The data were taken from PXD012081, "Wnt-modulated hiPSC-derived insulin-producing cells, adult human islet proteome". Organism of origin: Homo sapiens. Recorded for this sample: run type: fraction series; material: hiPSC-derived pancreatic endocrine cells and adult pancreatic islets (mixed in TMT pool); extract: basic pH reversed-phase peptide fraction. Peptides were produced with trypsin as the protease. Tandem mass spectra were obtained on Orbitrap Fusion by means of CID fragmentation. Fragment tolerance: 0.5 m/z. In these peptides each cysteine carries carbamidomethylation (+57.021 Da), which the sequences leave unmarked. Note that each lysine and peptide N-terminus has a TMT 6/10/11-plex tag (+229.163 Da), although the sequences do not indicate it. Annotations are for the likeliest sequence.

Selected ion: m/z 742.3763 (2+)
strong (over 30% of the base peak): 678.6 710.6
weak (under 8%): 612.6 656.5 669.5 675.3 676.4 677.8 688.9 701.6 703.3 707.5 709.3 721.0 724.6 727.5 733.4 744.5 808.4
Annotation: y7+ = 808.4, b4+ = 676.4, precursor-H2O++ = 733.4
ID: AM(ox)LDQLM(ox)GTSR
Match confidence: 60%
Other possibilities: none found
Observed mass: 1482.738 Da